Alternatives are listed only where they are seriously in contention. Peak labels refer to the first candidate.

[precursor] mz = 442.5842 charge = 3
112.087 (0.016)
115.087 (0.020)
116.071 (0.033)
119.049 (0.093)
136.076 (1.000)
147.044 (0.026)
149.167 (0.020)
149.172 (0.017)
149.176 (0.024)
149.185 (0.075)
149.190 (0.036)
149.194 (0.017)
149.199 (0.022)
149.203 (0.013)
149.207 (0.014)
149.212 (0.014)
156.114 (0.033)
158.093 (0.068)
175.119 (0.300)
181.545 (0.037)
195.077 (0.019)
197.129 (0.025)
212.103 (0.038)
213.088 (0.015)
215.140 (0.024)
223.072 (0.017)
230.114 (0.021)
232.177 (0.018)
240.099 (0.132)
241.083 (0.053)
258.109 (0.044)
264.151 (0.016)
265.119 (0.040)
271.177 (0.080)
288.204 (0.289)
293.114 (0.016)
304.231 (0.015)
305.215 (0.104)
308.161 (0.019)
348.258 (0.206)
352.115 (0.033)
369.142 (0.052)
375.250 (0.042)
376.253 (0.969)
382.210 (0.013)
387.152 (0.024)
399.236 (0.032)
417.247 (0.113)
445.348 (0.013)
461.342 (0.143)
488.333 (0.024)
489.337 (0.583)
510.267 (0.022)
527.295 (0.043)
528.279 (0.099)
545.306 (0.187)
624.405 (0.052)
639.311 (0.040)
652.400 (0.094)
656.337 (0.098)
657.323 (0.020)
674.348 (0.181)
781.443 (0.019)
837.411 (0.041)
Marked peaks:
* 136.076 = imm(Y)
* 376.253 = b1
* 489.337 = b2
* 175.119 = y1
* 288.204 = y2
* 348.258 = a1
* 545.306 = y4
* 674.348 = y5
* 461.342 = a2
* 240.099 = int EQ-H2O
* 417.247 = y3
* 305.215 = whole tag
* 528.279 = y4-NH3
* 656.337 = y5-H2O
* 652.400 = b3
* 271.177 = y2-NH3
* 158.093 = y1-NH3
* 369.142 = int EQE-H2O
* 624.405 = a3
* 258.109 = int EQ
* 527.295 = y4-H2O
* 837.411 = y6
* 265.119 = int YE-CO
* 399.236 = y3-H2O
* 387.152 = int EQE
* 230.114 = int EQ-CO
* 657.323 = y5-NH3
* 781.443 = b4
* 264.151 = y4-H2O 2+
* 112.087 = imm(R-NH3)
* 293.114 = int YE
Top candidate: [+304.2071]-ALYEQEIR (99%)
Modified residues: a TMTpro tag on the N-terminus
Elemental formula: C53[13C]7H97N13[15N]2O18
Error: -0.3 ppm
Intensity explained: 85%
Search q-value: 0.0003
Protein match: Neurofilament light polypeptide (Nefl, P08551)
Residues: 137-144
Measured neutral mass: 1324.731 Da
Order not shown by the fragments: none

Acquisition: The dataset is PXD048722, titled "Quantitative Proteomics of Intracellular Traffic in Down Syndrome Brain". Source species: Mus musculus. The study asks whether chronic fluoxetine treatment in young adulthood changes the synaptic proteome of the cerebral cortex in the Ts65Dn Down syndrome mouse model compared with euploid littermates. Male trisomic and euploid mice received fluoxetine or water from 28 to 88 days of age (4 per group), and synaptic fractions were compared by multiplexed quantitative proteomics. Experimental condition: strain: Ts65Dn x B6C3F1 offspring; material: cerebral cortex synaptic fraction; extract: Triton-insoluble synaptic fraction. The digestion used trypsin. Analysis was carried out on Orbitrap Fusion.